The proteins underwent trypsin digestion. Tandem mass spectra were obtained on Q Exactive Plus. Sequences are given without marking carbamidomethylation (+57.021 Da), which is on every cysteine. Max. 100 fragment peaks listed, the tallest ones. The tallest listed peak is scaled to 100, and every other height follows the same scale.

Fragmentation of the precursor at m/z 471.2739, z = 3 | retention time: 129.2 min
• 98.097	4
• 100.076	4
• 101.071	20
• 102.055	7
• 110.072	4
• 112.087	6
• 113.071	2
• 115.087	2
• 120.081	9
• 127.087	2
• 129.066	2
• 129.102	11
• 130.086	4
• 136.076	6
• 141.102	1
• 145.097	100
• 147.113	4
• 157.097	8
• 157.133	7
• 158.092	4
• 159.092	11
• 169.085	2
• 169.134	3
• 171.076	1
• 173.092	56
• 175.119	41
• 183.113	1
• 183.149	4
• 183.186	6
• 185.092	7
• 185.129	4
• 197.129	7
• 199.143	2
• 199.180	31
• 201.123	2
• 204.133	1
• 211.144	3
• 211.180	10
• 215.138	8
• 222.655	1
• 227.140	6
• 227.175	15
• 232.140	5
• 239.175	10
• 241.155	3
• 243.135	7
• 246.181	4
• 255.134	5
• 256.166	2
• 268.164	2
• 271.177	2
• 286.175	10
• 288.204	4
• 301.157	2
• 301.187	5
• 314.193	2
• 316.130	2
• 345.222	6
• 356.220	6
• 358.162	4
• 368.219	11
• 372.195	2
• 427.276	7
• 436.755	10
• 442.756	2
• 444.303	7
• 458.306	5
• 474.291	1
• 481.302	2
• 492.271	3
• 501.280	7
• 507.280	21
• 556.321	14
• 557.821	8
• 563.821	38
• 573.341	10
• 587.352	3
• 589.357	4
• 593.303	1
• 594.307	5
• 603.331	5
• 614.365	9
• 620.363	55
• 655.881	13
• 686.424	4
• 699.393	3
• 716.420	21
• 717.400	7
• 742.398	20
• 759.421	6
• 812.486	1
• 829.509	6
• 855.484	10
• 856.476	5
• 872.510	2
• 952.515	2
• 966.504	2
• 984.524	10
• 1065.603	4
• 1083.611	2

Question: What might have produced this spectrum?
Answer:
* ATATVRPAAQ[+0.9840]RLR 90%

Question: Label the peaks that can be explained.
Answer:
112.087 Imm-R-NH3
145.097 a2
158.092 y1-NH3
173.092 b2
175.119 y1
222.655 y3++
271.177 y2-NH3
288.204 y2
427.276 y3-NH3
444.303 y3
556.321 y4-NH3
573.341 y4
620.363 y11++
812.486 y7

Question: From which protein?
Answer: Serine hydrolase BPHL (Bphl, Q8R164), residues 2 to 14.

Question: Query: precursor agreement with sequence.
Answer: The error is -4.0 ppm relative to the theoretical m/z of 471.2758.